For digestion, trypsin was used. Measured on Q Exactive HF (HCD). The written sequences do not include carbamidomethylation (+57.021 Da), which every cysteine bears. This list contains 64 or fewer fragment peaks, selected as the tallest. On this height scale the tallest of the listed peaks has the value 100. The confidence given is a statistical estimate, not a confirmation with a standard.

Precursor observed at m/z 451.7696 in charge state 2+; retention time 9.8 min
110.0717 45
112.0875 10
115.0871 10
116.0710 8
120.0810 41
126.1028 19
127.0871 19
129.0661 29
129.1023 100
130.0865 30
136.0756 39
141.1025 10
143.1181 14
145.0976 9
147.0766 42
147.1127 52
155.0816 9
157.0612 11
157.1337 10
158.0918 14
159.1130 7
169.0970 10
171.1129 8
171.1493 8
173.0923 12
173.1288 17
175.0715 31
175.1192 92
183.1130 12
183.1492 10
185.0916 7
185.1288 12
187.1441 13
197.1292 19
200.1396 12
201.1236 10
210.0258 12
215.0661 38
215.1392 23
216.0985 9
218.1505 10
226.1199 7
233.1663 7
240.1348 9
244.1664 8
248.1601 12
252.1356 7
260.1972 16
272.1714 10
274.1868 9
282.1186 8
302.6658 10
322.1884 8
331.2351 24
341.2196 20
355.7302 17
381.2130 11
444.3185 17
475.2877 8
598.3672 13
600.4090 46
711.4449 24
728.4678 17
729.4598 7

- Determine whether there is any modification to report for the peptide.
  No.

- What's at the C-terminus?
  Lysine (K)

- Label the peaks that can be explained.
  129.10 y1-H2O+
130.09 y1-NH3+
147.08 a2+
147.11 y1+
157.06 b2-H2O+
175.07 b2+
260.20 y2+
331.24 y3+
341.22 internal GVLA
444.32 y4+
600.41 y6+
711.44 y7-NH3+
728.47 y7+

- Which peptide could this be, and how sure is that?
  SSQGVLALK (very strong)